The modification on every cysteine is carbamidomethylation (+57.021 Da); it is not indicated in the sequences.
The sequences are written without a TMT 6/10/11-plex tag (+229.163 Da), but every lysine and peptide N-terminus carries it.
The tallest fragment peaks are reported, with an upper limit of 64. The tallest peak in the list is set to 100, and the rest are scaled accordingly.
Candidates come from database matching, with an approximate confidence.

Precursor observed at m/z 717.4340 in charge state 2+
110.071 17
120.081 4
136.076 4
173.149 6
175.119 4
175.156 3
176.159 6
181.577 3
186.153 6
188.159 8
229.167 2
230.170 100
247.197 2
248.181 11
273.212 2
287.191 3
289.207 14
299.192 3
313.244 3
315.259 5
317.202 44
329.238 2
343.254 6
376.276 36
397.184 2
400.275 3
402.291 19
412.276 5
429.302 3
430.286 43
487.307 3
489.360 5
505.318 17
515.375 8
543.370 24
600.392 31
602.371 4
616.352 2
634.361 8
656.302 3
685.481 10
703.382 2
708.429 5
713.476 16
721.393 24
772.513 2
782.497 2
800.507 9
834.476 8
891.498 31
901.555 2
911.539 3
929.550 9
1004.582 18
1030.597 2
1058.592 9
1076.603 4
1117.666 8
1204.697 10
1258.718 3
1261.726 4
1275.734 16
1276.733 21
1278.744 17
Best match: SLLGLSEEK [0.99]
PTMs: only the fixed ones
Molecular formula: C58[13C]8H114N12[15N]2O20
Theoretical neutral mass: 1432.8543 Da
Precursor mass error: -0.6 ppm
Share of listed intensity explained: 73%
Backbone bonds with an ion: 8 of 8
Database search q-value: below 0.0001
Precursor neutral mass: 1432.853 Da
Order not shown by the fragments: none
Fragment matches:
- y1, 376.276
- y2, 505.318
- y3, 634.361
- y4, 721.393
- y5, 834.476
- y6, 891.498
- y7, 1004.582
- y8, 1117.666
- b1, 317.202
- b2, 430.286
- b3, 543.370
- b4, 600.392
- b5, 713.476
- b6, 800.507
- b7, 929.550
- b8, 1058.592
- y2-H2O, 487.307
- y3-H2O, 616.352
- y4-H2O, 703.382
- b2-H2O, 412.276
- b6-H2O, 782.497
- b7-H2O, 911.539
- a1, 289.207
- a2, 402.291
- a3, 515.375
- a5, 685.481
- a6, 772.513
- a7, 901.555
- a8, 1030.597
- p-H2O 2+, 708.429
- intact tag, 230.170

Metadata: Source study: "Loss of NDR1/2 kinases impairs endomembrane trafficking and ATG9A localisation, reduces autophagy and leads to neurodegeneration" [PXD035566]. The biological material was derived from Mus musculus. Experimental condition: strain: C57BL/6J background; material: hippocampus; time: postnatal day 20; extract: total proteome (phospho-enrichment flow-through), high-pH reversed-phase fraction; tmt mix: 5 control and 5 Ndr1/2 double knockout hippocampi; fraction: high-pH fraction 4. Peptides were produced with trypsin as the protease. The peptide ions were fragmented by HCD; the mass spectrometer was Orbitrap Eclipse.